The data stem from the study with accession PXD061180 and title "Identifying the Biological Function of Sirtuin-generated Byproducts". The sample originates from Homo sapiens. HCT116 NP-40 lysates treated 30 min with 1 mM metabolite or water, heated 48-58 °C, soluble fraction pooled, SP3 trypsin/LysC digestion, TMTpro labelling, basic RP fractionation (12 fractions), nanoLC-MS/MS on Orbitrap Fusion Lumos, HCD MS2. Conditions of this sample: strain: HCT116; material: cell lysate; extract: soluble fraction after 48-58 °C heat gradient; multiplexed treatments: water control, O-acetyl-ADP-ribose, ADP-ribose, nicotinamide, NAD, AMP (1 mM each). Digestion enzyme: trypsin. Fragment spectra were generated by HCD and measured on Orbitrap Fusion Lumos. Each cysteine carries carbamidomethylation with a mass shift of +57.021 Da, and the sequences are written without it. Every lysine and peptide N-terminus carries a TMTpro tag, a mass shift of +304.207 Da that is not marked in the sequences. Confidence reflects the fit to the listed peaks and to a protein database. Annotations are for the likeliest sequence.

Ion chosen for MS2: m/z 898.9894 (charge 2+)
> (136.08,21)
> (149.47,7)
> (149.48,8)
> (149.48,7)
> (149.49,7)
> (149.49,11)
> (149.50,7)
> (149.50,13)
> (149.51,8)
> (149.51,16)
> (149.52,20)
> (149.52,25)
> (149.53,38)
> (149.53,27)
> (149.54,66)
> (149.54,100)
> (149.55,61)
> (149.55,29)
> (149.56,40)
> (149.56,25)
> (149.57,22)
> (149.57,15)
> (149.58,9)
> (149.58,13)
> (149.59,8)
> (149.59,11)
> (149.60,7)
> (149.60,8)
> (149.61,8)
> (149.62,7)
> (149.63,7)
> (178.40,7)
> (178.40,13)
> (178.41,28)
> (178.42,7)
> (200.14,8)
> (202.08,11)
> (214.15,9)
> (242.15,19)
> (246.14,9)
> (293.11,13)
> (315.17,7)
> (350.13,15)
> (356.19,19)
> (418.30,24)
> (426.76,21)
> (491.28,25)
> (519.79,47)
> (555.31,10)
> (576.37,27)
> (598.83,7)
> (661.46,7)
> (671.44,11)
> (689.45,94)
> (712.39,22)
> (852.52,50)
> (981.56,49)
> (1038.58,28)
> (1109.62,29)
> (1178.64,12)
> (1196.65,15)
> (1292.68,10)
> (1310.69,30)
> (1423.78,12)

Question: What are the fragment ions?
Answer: 246.14: y(2) +LN, 418.30: b(1) +I, 576.37: b(3) +GT, 689.45: b(4) +I, 852.52: b(5) +Y, 981.56: b(6) +E, 1038.58: b(7) +G, 1109.62: b(8) +A, 1196.65: b(9) +S, 1310.69: b(10) +N, 1423.78: b(11) +I, 356.19: y(3)-H2O, 671.44: b(4)-H2O, 1178.64: b(9)-H2O, 1292.68: b(10)-H2O, 661.46: a(4), 315.17: internal-SNI, 350.13: internal-YEG, 136.08: Y immonium

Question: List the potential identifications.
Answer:
  IGTIYEGASNIQLN: high, 99%

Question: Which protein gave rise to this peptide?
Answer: Short/branched chain specific acyl-CoA dehydrogenase, mitochondrial (ACADSB, P45954), residues 409 to 422.

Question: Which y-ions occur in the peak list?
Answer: y2.

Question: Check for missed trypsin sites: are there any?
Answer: No, none.

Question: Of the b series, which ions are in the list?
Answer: b1, b3, b4, b5, b6, b7, b8, b9, b10 and b11.